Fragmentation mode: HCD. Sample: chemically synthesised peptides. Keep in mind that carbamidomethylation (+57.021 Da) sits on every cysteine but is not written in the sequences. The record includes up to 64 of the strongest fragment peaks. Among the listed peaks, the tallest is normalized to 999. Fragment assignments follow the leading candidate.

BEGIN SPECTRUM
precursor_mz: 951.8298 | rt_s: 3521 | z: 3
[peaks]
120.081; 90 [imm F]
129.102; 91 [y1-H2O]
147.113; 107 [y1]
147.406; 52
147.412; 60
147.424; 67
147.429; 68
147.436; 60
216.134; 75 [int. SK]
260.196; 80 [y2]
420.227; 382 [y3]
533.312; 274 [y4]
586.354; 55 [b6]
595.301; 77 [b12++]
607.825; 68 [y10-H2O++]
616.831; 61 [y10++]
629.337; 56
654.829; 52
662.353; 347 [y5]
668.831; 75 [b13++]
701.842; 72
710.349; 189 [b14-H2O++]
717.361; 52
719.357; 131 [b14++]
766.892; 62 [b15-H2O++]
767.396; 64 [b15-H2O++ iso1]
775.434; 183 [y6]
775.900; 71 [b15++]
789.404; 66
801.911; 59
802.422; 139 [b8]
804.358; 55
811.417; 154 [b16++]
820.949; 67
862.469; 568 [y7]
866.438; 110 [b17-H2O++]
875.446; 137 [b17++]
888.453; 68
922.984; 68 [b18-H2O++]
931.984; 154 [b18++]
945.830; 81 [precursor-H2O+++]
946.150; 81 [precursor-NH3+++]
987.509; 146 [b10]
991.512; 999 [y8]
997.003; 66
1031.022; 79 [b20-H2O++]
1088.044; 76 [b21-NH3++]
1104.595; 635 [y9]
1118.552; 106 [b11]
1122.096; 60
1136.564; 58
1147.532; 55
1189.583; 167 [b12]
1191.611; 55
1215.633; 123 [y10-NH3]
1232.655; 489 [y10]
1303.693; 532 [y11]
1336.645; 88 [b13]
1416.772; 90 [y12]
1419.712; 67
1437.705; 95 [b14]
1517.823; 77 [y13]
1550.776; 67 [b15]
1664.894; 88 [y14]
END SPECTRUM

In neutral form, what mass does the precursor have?
Evaluating 3 × (m/z − 1.00728) gives 2852.468 Da.

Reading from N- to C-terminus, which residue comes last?
The residue is lysine (K).

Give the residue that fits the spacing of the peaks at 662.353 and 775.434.
Observed difference: 113.081. Matching residue: leucine or isoleucine (L/I). Residue mass: 113.084.

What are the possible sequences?
VSKASLDTGQMAFTLAQLESLEICLK (high)

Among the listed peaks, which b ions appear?
b6, b8, b10, b11, b12, b13, b14, b15, b16, b17 and b18.

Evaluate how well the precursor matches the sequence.
Theoretical m/z = 951.8294, thus error = +0.4 ppm.